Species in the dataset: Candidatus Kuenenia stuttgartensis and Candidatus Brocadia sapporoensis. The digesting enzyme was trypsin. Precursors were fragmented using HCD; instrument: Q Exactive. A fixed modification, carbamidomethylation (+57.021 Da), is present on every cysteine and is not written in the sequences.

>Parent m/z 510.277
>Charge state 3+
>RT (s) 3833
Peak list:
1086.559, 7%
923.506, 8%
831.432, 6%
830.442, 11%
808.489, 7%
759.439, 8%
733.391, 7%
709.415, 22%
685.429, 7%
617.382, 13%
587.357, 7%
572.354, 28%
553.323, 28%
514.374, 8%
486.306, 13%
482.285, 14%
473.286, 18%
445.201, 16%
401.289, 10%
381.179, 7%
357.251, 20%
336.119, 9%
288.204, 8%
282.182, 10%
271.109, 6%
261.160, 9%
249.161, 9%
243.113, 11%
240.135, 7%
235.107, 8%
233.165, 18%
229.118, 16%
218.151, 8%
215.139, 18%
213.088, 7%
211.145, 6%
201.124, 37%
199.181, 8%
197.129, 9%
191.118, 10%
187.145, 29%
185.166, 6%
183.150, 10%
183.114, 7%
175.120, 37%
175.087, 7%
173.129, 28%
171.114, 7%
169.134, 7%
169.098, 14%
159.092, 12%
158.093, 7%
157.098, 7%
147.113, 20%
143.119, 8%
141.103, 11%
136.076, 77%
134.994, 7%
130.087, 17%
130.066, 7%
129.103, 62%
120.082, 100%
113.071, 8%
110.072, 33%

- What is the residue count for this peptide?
  The peptide has 14 residues.

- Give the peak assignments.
  y1 +R at 175.120 | y4 +GIH at 482.285 | y5 +A at 553.323 | y7 +GV at 709.415 | y8 +V at 808.489 | y9 +D at 923.506 | y10 +Y at 1086.559 | b2 +VE at 229.118 | y1-NH3 at 158.093 | a2 at 201.124 | H immonium at 110.072 | Y immonium at 136.076

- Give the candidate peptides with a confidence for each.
  VETLYDVGVAGIHR (prob. 0.99)

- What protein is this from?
  Pyridinium-3,5-biscarboxylic acid mononucleotide synthase (larB, Q1PXH8, Kuenenia stuttgartiensis), residues 148 to 161.

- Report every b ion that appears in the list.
  b2.

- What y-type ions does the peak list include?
  y1, y4, y5, y7, y8, y9 and y10.

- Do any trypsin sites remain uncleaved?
  None.